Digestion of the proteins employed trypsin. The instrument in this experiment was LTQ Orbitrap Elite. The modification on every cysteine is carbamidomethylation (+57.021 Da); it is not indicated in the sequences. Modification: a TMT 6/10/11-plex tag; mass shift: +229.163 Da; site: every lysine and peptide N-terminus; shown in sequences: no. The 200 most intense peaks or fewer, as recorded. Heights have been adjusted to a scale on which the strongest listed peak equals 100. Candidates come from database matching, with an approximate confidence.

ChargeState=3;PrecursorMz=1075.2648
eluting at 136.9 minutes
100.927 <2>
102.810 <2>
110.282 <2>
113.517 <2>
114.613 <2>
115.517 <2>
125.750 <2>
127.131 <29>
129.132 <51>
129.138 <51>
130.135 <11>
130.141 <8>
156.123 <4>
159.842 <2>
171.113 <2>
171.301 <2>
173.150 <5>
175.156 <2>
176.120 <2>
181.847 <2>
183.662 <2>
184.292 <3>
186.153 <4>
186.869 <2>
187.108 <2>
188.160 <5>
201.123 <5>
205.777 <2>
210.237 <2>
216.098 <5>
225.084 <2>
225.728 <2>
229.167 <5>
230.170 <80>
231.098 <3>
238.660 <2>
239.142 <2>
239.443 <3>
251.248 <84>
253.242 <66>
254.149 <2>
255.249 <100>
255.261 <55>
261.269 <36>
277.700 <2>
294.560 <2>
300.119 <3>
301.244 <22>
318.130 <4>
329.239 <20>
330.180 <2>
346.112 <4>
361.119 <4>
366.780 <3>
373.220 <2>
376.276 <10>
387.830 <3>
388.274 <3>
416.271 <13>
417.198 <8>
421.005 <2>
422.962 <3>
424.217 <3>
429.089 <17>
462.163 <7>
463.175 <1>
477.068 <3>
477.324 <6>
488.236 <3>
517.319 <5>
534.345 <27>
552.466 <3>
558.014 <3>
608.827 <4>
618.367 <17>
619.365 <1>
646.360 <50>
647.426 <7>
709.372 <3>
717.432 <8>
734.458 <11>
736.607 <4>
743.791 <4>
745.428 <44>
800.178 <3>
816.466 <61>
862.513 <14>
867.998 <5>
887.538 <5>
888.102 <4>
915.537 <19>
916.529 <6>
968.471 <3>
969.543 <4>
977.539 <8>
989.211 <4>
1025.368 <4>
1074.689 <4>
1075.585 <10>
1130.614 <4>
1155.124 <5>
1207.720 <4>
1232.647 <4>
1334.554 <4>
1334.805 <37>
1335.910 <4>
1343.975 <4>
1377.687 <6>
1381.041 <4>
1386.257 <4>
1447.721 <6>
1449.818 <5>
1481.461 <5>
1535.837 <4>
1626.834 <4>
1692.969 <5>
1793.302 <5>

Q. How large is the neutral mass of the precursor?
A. It is 3222.773 Da, since (m/z − 1.00728) × 3 gives that value.

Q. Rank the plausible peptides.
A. VSTEVAVTNMDLSVVDKDQSIGTK, high, 99%

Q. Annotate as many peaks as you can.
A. 127.131 is tag reporter; 129.132 is tag reporter; 129.138 is tag reporter; 130.135 is tag reporter; 130.141 is tag reporter; 230.170 is cleaved tag; 300.119 is internal STE-18; 301.244 is a1; 318.130 is internal STE; 329.239 is b1; 361.119 is internal NMD; 376.276 is y1; 388.274 is a2; 416.271 is b2; 417.198 is internal STEV; 462.163 is internal TNMD; 477.324 is y2; 517.319 is b3; 534.345 is y3; 618.367 is a4; 619.365 is a4+i; 646.360 is b4; 647.426 is y4; 717.432 is y5-17; 734.458 is y5; 745.428 is b5; 816.466 is b6; 862.513 is y6; 867.998 is y12^2; 887.538 is a7; 915.537 is b7; 977.539 is y7; 1130.614 is b9; 1155.124 is y17^2; 1334.805 is y8; 1449.818 is y9

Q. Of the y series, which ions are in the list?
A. y1, y2, y3, y4, y5, y6, y7, y8, y9, y12 and y17.